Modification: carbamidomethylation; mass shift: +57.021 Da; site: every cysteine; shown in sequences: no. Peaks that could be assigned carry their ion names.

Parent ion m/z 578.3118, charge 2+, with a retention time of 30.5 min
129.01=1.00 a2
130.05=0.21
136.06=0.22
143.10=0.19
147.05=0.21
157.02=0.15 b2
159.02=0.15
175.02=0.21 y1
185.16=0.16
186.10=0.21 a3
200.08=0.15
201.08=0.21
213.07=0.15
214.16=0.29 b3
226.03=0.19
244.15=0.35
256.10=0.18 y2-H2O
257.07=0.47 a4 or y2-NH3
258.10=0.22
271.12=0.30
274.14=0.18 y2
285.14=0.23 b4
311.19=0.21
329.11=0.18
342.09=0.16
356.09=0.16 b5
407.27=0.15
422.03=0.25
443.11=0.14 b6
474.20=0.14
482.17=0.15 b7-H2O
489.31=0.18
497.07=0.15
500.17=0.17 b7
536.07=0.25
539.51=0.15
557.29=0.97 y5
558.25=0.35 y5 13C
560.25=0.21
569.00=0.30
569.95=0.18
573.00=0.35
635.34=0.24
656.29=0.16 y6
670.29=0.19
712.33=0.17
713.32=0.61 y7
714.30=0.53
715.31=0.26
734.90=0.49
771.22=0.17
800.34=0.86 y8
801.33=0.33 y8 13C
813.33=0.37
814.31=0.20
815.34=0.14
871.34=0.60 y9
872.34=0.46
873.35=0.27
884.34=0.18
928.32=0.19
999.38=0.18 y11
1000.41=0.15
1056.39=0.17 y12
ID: VGGAASGVPGEVR
ID confidence: firm, 99%
Not ruled out: -
PTMs: none
Chemical formula: C48H82N16O17
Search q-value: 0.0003
Precursor neutral mass: 1154.609 Da
Order not shown by the fragments: P9-E11

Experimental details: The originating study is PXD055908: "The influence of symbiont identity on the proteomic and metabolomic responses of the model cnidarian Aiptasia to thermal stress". Organism: Exaiptasia diaphana. The sample: material: host tissue fraction (symbionts removed). Protease: trypsin. The mass spectrometer used was Orbitrap Fusion Lumos, with HCD as the fragmentation method. Expect fragment mass errors of up to 0.5 m/z.